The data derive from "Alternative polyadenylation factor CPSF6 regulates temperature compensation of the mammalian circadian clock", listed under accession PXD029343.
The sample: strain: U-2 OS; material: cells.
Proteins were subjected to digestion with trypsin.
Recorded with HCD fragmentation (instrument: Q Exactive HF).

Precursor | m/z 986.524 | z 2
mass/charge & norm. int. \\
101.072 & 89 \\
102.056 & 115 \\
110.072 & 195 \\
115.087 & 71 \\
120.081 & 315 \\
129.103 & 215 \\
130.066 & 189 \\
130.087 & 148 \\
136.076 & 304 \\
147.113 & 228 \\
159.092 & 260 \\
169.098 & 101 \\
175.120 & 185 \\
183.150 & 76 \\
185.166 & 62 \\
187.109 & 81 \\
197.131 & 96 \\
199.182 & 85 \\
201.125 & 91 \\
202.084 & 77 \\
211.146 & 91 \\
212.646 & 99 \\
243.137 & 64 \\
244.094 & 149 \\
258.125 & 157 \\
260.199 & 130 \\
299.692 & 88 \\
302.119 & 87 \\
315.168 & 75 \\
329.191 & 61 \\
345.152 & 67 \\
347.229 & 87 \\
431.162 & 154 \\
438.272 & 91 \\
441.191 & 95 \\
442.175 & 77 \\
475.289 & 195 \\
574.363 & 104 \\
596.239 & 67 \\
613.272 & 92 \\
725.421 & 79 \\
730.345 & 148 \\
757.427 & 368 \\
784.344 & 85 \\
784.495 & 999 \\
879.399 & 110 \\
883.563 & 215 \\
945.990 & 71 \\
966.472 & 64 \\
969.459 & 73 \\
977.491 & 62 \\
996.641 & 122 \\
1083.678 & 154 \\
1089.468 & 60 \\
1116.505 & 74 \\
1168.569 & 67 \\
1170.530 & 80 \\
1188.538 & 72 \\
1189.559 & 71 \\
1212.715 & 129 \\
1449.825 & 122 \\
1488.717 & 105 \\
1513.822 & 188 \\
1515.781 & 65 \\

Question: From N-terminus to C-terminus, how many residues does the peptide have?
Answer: Peptide length = 18 residues.

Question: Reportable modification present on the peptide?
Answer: Yes, list oxidation on M7.

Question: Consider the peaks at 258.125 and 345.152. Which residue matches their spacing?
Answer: Gap 87.027: serine (S), residue mass 87.032.

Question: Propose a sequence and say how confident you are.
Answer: WASNPGM[Oxidation]ESLVPLVQSLK
Probability correct: 0.99

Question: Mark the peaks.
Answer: 101.072 imm(Q), 102.056 imm(E), 129.103 y1-H2O, 130.087 y1-NH3, 147.113 y1, 159.092 imm(W), 183.150 int. PL-CO, 197.131 int. VP, 201.125 int. SL, 202.084 int. SN, 211.146 int. PL, 258.125 b2, 260.199 y2, 302.119 int. PGM[Oxidation], 315.168 int. VQS, 345.152 b3, 347.229 y3, 431.162 int. PGM[Oxidation]E, 438.272 int. PLVQ, 441.191 b4-H2O, 442.175 b4-NH3, 475.289 y4, 574.363 y5, 613.272 b6, 725.421 y14-CH4SO^2+, 757.427 y14^2+, 784.495 y7, 883.563 y8, 996.641 y9, 1083.678 y10, 1089.468 b10, 1170.530 b11-H2O, 1188.538 b11, 1212.715 y11, 1449.825 y14-CH4SO, 1513.822 y14

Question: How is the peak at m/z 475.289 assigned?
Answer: m/z 475.289 is assigned as y4, that is, the last 4 residues (QSLK), charge 1+.

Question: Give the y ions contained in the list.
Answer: y1, y2, y3, y4, y5, y7, y8, y9, y10, y11 and y14.

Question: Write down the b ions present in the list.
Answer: b2, b3, b6, b10 and b11.

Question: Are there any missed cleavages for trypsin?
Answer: None were missed.